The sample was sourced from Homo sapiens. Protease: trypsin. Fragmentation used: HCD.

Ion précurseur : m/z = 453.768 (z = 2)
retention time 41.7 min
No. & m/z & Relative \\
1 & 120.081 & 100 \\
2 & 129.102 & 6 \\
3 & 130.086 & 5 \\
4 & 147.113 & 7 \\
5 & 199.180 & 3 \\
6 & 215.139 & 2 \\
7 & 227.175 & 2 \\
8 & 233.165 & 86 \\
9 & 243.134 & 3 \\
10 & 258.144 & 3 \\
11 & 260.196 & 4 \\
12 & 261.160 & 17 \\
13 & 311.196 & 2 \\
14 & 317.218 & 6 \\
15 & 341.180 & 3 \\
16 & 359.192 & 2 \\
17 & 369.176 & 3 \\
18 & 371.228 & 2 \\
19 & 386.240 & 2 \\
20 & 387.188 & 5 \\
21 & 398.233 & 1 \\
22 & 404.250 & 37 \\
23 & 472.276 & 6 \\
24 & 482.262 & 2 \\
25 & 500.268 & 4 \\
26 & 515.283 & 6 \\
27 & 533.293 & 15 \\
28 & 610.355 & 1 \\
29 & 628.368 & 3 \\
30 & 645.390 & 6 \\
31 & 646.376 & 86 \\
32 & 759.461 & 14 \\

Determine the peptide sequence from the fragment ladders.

The precursor m/z of 453.768 at charge 2+ translates to a neutral mass of 905.521 Da.

Here is the y series, read from the C-terminus and starting from water plus a proton (19.018):
y1 147.113: +128.095 = K
y2 260.196: +113.083 = L/I
y3 317.218: +57.022 = G
y4 404.250: +87.032 = S
y5 533.293: +129.043 = tentatively E
y6 646.376: +113.083 = L/I
y7 759.461: +113.085 = L/I
Step from the last y ion to MH+: 147.07 = F

What the steps support is FLL(129.043 Da)SGLK; they leave the rest open. Leu and Ile weigh the same, so both are written L.

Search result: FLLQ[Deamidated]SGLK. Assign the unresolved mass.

Q[Deamidated] accounts for the 129.043 gap (calc. 129.043).
The peptide's calculated mass is 905.522 Da.

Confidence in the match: 0.99
Fragment annotation: y1 = 147.113, y2 = 260.196, y3 = 317.218, y4 = 404.250, y5 = 533.293, y6 = 646.376, y7 = 759.461, b2 = 261.160, y1-H2O = 129.102, y1-NH3 = 130.086, y4-H2O = 386.240, y5-H2O = 515.283, y5-H2O++ = 258.144, y6-H2O = 628.368, y7-H2O++ = 371.228, a2 = 233.165, internal LL-CO = 199.180, internal LQ[Deamidated]-CO = 215.139, internal LL = 227.175, internal LQ[Deamidated] = 243.134, internal LQ[Deamidated]SG = 387.188, imm(F) = 120.081